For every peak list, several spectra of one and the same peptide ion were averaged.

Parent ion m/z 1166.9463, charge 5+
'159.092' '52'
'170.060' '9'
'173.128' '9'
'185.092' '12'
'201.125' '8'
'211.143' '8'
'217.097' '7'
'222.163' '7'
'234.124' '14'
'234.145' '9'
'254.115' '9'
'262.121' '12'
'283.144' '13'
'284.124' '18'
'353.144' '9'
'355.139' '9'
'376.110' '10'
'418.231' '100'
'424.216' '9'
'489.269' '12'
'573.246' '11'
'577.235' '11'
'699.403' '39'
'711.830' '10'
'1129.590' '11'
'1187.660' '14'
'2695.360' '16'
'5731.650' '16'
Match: VTNM(ox)DPADTATYYC(cam)ARDM(ox)IFNFYFDVWGQGTTVTVSSASTKGPSVFPLAPSSK (very low) / VTNM(ox)DPADTATYYC(cam)ARDMIFNFYFDVW(ox)GQGTTVTVSSASTKGPSVFPLAPSSK (very low)
Identified fragments, assuming the first:
- 418.231: y4
- 159.092: Imm-W
- 699.403: y7
- 284.124: int DPA
- 5731.650: y52
- 234.124: int FN-CO
- 262.121: int FN
- 185.092: int PS
- 489.269: y5
- 577.235: b5
- 234.145: y2
- 173.128: a2
- 201.125: b2
- 211.143: int PL

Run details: Fragmentation type: HCD.